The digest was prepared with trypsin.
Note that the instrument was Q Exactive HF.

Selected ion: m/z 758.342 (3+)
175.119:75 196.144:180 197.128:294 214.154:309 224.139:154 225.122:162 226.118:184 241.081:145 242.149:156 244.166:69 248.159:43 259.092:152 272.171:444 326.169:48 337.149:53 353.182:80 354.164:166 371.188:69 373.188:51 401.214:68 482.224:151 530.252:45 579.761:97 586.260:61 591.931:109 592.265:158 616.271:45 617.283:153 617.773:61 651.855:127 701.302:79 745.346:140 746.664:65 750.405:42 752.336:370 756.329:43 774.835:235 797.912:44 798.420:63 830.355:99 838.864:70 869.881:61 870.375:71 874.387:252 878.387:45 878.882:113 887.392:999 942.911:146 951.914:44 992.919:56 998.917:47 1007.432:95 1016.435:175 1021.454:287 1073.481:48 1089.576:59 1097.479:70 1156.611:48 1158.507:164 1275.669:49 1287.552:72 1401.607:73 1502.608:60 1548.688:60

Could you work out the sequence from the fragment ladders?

The precursor at m/z 758.342 with charge 3+ has a neutral mass of 2272.004 Da.

Reading the y ions from the C-terminus, with water plus a proton (19.018) as the start:
y1 175.119: +156.101 = R
y2 272.171: +97.052 = P
y3 401.214: +129.043 = E
y4 530.252: +129.038 = E
y5 617.283: +87.031 = S
y6 745.346: +128.063 = Q
y7 874.387: +129.041 = E
y8 1021.454: +147.067 = F
y9 1158.507: +137.053 = H
y10 1287.552: +129.045 = E
y11 1401.607: +114.055 = N
What remains between the final y ion and the whole peptide (MH+)? 871.40 = residues not identified by this step

b ions, from the N-terminus, starting at a proton (1.007):
b2 242.149: +241.142 = a gap (could be L/I + Q, in either order)
b3 371.188: +129.039 = E

The complement of y 1401.607 lies 501.22 from b 371.188: residues not identified by this step

Sequence with mass gaps: <gap 241.142>E<gap 501.22>NEHFEQSEEPR.

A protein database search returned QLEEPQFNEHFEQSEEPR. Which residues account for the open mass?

The gap of 241.142 is QL, calculated 241.143.
The gap of 501.22 is EPQF, calculated 501.222.
The peptide's calculated mass is 2272.003 Da.

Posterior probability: 0.99
Peak assignments: y(1) (175.119), a(2) (214.154), b(2)-H2O (224.139), b(2)-NH3 (225.122), internal-PQ (226.118), internal-EE-H2O (241.081), b(2) (242.149), internal-EE (259.092), y(2) (272.171), b(3)-H2O (353.182), b(3)-NH3 (354.164), b(3) (371.188), internal-PQF (373.188), y(3) (401.214), b(4)-H2O (482.224), y(4) (530.252), y(9) 2+ (579.761), internal-PQFNE (616.271), y(5) (617.283), b(10)-H2O 2+ (617.773), y(11) 2+ (701.302), y(6) (745.346), p-H2O 3+ (752.336), b(12)-NH3 2+ (756.329), y(12) 2+ (774.835), y(13)-NH3 2+ (830.355), y(13) 2+ (838.864), y(7) (874.387), y(14)-H2O 2+ (878.387), y(14)-NH3 2+ (878.882), y(14) 2+ (887.392), y(15)-H2O 2+ (942.911), y(15) 2+ (951.914), b(16)-NH3 2+ (992.919), y(16)-H2O 2+ (1007.432), y(16) 2+ (1016.435), y(8) (1021.454), b(9)-H2O (1097.479), y(9) (1158.507), y(10) (1287.552), y(11) (1401.607)